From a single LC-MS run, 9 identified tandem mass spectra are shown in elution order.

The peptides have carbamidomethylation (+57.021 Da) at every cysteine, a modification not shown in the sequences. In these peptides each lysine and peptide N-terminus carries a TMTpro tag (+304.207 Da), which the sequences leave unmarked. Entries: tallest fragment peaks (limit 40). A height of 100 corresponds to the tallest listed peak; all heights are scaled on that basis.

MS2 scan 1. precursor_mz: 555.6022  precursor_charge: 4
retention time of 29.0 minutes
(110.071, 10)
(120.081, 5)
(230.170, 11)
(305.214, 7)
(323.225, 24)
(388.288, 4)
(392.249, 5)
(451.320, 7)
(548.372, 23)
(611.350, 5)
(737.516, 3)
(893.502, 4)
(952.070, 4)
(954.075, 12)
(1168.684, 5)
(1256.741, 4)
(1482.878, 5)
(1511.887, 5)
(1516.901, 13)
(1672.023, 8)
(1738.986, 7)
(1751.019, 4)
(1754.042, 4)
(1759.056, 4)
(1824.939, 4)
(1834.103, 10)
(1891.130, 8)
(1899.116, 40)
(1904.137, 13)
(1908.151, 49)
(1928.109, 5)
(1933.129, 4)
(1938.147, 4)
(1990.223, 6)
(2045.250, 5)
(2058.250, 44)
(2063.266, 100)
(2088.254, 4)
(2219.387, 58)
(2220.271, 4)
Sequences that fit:
1. KASSGEAKPK	very likely
Ion assignments: {"2219.387": "precursor", "548.372": "y2", "1672.023": "b8", "451.320": "y1", "305.214": "intact tag", "1482.878": "y9", "1168.684": "b6", "737.516": "b1"}

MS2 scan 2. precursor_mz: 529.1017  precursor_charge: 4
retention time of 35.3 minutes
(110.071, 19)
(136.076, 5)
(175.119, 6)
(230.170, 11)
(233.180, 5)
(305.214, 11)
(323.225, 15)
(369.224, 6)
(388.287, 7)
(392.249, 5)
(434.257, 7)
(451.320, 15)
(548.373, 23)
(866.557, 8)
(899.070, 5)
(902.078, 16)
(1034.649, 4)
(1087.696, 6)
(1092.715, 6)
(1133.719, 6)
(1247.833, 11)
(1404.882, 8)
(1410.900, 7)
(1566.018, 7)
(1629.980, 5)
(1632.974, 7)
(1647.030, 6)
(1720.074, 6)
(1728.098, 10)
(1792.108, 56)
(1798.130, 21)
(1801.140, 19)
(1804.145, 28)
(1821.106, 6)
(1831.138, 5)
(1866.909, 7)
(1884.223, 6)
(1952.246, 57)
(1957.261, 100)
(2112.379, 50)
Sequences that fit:
1. EKPAVKPK	very likely
Ion assignments: {"548.373": "y2", "451.320": "y1", "1247.833": "y6", "305.214": "intact tag", "866.557": "b2", "434.257": "b1", "1566.018": "b6", "1133.719": "b5", "1034.649": "b4"}

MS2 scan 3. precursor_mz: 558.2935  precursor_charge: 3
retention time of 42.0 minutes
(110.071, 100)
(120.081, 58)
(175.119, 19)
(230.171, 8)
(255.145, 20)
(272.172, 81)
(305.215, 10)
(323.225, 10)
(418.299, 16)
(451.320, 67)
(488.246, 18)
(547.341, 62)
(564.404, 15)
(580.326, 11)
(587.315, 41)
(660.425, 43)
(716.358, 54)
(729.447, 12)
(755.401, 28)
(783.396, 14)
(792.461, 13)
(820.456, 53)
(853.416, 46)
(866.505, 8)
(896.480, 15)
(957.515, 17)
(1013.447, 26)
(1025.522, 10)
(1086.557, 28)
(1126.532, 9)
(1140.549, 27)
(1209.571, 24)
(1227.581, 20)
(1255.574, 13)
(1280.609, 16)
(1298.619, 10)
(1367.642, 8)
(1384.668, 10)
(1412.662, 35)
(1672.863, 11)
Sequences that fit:
1. LEICHEVSEPR	near certain
Ion assignments: {"110.071": "imm H", "272.172": "y2", "547.341": "b2", "716.358": "y6", "820.456": "b4", "853.416": "y7", "660.425": "b3", "587.315": "y5", "1086.557": "b6", "1013.447": "y8", "255.145": "y2-NH3", "175.119": "y1", "488.246": "y4", "957.515": "b5", "418.299": "b1", "1255.574": "y10", "792.461": "a4", "1672.863": "precursor", "305.215": "intact tag", "1126.532": "y9"}

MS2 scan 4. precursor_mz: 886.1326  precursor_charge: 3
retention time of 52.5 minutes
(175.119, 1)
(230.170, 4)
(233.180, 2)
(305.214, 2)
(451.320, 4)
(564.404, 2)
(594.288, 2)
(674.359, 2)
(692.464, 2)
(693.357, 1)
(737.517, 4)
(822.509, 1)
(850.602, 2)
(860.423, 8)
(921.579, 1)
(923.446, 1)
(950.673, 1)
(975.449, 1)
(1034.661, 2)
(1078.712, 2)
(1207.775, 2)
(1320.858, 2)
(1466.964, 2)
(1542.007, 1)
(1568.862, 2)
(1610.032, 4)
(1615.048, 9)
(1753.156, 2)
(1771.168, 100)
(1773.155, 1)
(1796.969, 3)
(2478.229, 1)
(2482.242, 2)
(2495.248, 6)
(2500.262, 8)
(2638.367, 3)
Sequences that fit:
1. CEVTEVNKLDGEASINNR	very likely
Ion assignments: {"860.423": "y8", "1796.969": "b10", "305.214": "intact tag", "674.359": "y6", "1568.862": "b8", "594.288": "b2", "975.449": "y9", "693.357": "b3", "923.446": "b5", "175.119": "y1"}

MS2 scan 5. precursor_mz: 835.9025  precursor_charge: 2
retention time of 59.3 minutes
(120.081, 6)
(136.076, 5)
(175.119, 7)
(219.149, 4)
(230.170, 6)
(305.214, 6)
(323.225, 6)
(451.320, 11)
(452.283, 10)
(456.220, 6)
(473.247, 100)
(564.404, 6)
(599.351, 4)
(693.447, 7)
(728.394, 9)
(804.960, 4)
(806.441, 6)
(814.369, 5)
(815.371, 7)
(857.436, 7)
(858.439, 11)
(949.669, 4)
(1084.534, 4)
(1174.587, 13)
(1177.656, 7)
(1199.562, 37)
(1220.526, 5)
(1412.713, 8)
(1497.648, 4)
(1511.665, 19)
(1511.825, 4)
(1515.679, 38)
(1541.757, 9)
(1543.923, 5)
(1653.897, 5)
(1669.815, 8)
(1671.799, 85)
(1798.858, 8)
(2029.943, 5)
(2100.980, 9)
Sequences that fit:
1. FFEEPEDPSNR	near certain
Ion assignments: {"473.247": "y4", "452.283": "b1", "728.394": "b3", "857.436": "b4", "175.119": "y1", "305.214": "intact tag", "120.081": "imm F", "456.220": "y4-NH3", "814.369": "y7", "599.351": "b2"}

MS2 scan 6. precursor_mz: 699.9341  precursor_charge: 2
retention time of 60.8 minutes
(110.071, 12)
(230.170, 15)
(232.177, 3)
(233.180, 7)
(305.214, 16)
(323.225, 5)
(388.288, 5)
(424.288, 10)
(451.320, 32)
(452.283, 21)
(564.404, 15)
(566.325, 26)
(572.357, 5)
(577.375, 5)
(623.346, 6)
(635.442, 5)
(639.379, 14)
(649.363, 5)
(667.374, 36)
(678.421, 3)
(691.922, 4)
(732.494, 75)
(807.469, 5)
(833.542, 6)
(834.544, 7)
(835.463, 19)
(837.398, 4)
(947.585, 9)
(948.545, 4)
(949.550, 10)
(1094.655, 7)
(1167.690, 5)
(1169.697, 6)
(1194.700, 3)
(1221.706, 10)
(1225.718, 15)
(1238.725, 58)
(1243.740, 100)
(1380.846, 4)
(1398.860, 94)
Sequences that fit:
1. FNTPALK	near certain
Ion assignments: {"1398.860": "precursor", "732.494": "y4", "667.374": "b3", "451.320": "y1", "566.325": "b2", "452.283": "b1", "835.463": "b5", "305.214": "intact tag", "564.404": "y2", "639.379": "a3", "424.288": "a1", "947.585": "y6", "834.544": "y5+i", "833.542": "y5", "635.442": "y3", "649.363": "b3-H2O", "807.469": "a5", "948.545": "b6"}

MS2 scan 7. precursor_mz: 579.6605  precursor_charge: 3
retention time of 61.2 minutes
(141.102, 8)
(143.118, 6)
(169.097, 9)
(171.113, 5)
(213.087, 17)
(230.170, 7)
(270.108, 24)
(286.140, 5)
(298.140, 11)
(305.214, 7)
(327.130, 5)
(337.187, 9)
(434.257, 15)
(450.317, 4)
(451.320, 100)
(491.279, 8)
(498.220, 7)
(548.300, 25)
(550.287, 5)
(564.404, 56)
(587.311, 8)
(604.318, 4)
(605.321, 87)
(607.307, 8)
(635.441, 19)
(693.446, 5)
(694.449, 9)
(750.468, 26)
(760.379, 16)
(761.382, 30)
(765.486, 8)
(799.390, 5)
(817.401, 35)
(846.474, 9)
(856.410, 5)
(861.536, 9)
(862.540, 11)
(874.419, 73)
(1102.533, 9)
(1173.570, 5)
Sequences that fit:
1. EGGGPDGLDALK	near certain
Ion assignments: {"451.320": "y1", "605.321": "b4", "874.419": "b7", "564.404": "y2", "817.401": "b6", "750.468": "y4", "548.300": "b3", "270.108": "internal GPD", "635.441": "y3", "213.087": "internal PD", "434.257": "b1", "1102.533": "b9", "587.311": "b4-H2O", "491.279": "b2", "305.214": "intact tag", "498.220": "internal PDGLD", "143.118": "internal GL-CO", "286.140": "internal DGL", "856.410": "b7-H2O", "327.130": "internal GGPD", "171.113": "internal GL", "799.390": "b6-H2O", "1173.570": "b10"}

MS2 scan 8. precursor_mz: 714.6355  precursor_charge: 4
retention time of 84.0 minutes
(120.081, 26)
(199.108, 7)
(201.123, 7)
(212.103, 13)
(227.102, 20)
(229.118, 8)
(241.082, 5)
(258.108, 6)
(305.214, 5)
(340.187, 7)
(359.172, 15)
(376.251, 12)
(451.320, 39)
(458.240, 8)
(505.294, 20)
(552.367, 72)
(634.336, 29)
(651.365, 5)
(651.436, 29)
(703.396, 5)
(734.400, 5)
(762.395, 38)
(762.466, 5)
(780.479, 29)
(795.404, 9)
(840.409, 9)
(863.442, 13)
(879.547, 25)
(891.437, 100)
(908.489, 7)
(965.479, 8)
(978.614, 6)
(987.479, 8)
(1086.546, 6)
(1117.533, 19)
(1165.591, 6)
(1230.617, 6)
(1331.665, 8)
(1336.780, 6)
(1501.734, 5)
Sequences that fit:
1. AEEQEPELTSTPNFVVEVTK	near certain
Ion assignments: {"891.437": "b5", "552.367": "y2", "451.320": "y1", "762.395": "b4", "634.336": "b3", "780.479": "y4", "651.436": "y3", "120.081": "imm F", "879.547": "y5", "227.102": "internal EP", "505.294": "b2", "1117.533": "b7", "359.172": "internal PNF", "212.103": "internal PN", "863.442": "a5", "376.251": "b1", "229.118": "internal VE", "1331.665": "b9", "458.240": "internal PNFV", "199.108": "internal TP", "340.187": "internal PEL", "201.123": "internal VT", "258.108": "internal EQ", "1336.780": "y9", "978.614": "y6", "1230.617": "b8", "1501.734": "b11-H2O", "762.466": "y4-H2O", "305.214": "intact tag", "734.400": "a4"}

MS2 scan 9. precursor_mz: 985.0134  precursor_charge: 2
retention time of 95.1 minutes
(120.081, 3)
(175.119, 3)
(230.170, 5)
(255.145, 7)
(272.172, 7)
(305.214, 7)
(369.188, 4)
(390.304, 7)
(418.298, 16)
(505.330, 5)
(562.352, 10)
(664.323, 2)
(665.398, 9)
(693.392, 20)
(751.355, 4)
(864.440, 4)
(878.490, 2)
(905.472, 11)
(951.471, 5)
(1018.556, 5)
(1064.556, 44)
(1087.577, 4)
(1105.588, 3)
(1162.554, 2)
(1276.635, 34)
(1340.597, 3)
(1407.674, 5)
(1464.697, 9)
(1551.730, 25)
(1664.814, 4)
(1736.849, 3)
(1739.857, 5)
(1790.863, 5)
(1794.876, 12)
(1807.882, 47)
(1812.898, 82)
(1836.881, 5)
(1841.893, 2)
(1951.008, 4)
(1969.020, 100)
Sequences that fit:
1. LSGMPDLSLSFMNPR	near certain
Ion assignments: {"1969.020": "precursor", "1064.556": "y9", "1276.635": "y11", "1551.730": "y14", "693.392": "b4", "418.298": "b1", "905.472": "b6", "562.352": "b3", "1464.697": "y13", "665.398": "a4", "390.304": "a1", "305.214": "intact tag", "272.172": "y2", "255.145": "y2-NH3", "1018.556": "b7", "505.330": "b2", "951.471": "y8", "1407.674": "y12", "751.355": "y6", "1087.577": "b8-H2O", "369.188": "y3-NH3", "864.440": "y7", "1105.588": "b8", "175.119": "y1", "120.081": "imm F", "1162.554": "y10-NH3", "664.323": "y5"}

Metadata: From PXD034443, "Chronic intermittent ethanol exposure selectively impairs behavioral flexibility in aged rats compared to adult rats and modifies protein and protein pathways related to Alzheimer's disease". The sample originates from Rattus norvegicus. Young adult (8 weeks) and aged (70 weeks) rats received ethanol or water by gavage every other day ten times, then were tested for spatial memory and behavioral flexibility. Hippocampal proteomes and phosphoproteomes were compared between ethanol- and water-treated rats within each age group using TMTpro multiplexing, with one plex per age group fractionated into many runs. Recorded for this sample: material: hippocampus; time: young adult (8 weeks old at start); tmt mix: ethanol gavage and water gavage rats; fraction: 17. Cleaved with trypsin. The instrument was Q Exactive HF.